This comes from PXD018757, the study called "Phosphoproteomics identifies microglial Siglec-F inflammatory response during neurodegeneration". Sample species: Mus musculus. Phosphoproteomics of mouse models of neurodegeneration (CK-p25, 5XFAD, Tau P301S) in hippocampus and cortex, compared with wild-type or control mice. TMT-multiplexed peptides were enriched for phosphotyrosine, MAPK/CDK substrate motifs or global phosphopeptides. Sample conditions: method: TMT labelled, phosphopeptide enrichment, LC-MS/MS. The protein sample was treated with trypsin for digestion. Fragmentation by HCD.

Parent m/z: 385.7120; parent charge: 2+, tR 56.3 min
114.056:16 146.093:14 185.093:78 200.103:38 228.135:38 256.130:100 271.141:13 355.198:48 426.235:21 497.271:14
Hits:
#1 [+42.0106]-AAAAATPR, probability 90%
Error: +1.5 ppm
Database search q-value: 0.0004
Protein match: Ceramide synthase 1 (Cers1, P27545)
Position in protein: 2-9
Measured neutral mass: 769.409 Da
Order not fixed by the main ion series: A4-R8
Ions assigned: 114.056: b1 +[+42.0106]-A; 185.093: b2 +A; 256.130: b3 +A; 228.135: a3